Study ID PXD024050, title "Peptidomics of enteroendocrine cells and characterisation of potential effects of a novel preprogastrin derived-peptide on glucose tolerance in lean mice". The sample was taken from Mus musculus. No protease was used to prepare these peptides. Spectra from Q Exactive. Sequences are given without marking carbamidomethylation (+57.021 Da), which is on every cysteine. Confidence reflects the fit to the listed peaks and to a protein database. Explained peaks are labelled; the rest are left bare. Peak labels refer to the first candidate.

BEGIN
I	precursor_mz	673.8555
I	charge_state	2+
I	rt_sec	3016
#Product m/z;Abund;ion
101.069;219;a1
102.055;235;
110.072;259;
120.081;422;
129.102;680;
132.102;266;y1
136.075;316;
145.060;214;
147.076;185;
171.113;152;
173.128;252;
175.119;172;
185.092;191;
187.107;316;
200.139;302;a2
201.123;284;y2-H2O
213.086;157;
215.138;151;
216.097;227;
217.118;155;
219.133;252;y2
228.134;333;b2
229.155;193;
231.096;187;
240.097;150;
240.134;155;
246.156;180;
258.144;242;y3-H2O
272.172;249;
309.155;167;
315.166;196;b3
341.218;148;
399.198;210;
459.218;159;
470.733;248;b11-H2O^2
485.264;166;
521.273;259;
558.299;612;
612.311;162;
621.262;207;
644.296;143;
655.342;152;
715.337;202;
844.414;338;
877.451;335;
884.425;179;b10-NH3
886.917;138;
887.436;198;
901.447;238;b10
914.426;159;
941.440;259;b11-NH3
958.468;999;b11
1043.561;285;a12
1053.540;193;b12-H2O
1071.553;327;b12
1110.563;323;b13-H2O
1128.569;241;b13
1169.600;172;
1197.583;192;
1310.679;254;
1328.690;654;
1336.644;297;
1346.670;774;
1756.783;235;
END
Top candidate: QVSRTSGGAGGLGSL (0.99)
PTMs: none | Molecular formula: C54H95N19O21 | Calculated monoisotopic mass: 1345.6950 Da | Matched intensity: 32% | Cleavages seen: 7 of 14 | Organism: Mus musculus | Measured neutral mass: 1345.696 Da | Residues whose order the peaks leave open: Q1-V2, R4-G10